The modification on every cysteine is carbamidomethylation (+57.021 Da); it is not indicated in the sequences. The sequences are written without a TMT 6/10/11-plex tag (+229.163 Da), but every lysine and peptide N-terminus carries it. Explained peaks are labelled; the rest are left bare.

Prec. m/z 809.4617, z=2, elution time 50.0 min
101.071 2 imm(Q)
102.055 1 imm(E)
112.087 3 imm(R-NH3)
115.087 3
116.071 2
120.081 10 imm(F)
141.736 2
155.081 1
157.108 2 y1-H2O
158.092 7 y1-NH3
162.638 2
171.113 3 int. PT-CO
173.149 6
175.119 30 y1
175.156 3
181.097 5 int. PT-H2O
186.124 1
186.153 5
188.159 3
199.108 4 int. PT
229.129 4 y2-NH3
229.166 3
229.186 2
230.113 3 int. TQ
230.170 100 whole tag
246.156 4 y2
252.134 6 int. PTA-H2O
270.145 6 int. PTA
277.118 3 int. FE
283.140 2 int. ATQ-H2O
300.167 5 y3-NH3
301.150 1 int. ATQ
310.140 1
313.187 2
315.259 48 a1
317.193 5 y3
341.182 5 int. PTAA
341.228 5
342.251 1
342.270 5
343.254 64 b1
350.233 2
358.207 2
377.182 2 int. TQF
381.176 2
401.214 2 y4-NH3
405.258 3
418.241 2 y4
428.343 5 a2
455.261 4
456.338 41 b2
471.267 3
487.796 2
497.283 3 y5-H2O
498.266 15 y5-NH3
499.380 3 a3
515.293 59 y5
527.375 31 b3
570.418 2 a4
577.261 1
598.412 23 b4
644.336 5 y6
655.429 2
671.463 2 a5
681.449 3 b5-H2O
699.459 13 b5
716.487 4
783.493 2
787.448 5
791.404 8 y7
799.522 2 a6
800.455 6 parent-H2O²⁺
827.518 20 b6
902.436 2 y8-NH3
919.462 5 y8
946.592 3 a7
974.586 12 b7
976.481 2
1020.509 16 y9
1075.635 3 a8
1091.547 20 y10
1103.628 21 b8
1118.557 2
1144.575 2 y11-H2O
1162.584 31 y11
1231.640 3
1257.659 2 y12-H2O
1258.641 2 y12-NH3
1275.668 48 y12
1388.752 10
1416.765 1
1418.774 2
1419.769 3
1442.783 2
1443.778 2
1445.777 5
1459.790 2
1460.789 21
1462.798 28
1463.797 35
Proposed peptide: ILAATQFEPTAAR (secure)
Modified residues: only the fixed ones
Error: -0.0 ppm
Bonds covered: 12 of 12
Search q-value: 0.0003
From protein: Endoplasmic reticulum aminopeptidase 1 (Erap1, Q9JJ22)
Residues: 165-177
Protein's organism: Rattus norvegicus
Measured neutral mass: 1616.909 Da
Order taken from the database: none

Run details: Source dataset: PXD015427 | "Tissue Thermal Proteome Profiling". The sample comes from Rattus norvegicus. Peptides were produced with trypsin as the protease. Note that the data were acquired on Q Exactive with HCD fragmentation.